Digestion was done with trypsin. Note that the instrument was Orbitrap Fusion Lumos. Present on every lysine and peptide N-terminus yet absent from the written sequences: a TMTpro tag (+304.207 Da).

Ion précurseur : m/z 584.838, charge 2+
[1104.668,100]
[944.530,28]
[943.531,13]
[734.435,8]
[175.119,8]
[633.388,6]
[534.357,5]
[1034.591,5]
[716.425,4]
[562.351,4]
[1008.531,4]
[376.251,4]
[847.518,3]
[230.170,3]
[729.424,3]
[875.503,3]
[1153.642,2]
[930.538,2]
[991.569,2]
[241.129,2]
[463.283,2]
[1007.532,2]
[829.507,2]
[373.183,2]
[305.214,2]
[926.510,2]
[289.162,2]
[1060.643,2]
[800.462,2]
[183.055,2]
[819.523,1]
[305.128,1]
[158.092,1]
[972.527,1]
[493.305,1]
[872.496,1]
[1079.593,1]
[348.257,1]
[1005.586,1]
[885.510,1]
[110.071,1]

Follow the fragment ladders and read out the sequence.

Converting the precursor at m/z 584.838 (2+) to neutral mass gives 1167.661 Da.

b ladder, starting at 1.007 for a proton, read from the N-terminus:
b1 376.251: +375.244 = A with the terminal +304.21
b2 463.283: +87.032 = S
b3 562.351: +99.068 = V
b4 633.388: +71.037 = A
b5 734.435: +101.047 = T
b6 847.518: +113.083 = L/I
From the last b ion to the whole peptide (MH+ - H2O): 303.14 = possibly M(+15.99) + R

Result: ASVATL[gap 303.14], incomplete where a mass is shown. Any L could be I.

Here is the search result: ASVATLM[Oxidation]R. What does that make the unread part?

Gap 303.14 -> M[Oxidation]R (303.137)
The whole peptide comes to 1167.661 Da, against 1167.661 measured.

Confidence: 0.99
What each peak is: 158.092 -> y1-NH3+, 175.119 -> y1+, 305.128 -> y2-NH3+, 305.214 -> cleaved tag, 348.257 -> a1+, 376.251 -> b1+, 463.283 -> b2+, 534.357 -> a3+, 562.351 -> b3+, 633.388 -> b4+, 716.425 -> b5-H2O+, 729.424 -> y7-CH4SO+, 734.435 -> b5+, 819.523 -> a6+, 829.507 -> b6-H2O+, 847.518 -> b6+